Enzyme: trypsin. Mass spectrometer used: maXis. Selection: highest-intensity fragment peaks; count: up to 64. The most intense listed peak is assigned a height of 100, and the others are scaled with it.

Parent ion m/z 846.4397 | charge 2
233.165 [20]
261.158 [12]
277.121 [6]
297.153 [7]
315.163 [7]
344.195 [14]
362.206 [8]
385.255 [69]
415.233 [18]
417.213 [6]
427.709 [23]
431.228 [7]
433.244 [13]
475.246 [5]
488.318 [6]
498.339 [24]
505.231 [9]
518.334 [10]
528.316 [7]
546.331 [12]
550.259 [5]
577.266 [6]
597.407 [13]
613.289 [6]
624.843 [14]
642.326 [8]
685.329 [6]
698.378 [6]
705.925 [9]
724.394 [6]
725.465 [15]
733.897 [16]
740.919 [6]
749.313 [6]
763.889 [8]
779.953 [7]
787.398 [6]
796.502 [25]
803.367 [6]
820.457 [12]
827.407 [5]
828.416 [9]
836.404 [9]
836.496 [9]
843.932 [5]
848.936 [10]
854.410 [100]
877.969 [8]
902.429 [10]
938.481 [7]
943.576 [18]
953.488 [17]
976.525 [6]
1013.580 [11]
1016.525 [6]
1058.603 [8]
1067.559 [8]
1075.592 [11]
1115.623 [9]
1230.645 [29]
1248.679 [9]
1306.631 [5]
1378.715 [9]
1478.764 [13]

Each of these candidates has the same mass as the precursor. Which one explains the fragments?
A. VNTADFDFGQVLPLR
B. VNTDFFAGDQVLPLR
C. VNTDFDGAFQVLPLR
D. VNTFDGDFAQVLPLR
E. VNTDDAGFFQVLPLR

Candidate D, VNTFDGDFAQVLPLR. Compare the matched b and y ions: 6 for A, 8 for B, 10 for C, 13 for D and 6 for E.

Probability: 99%
Ions assigned: b3-H2O at 297.153 | b3 at 315.163 | y3 at 385.255 | y4 at 498.339 | b5 at 577.266 | y5 at 597.407 | y6 at 725.465 | b7 at 749.313 | y7 at 796.502 | y8 at 943.576 | y9 at 1058.603 | y10 at 1115.623 | y11 at 1230.645 | y13 at 1478.764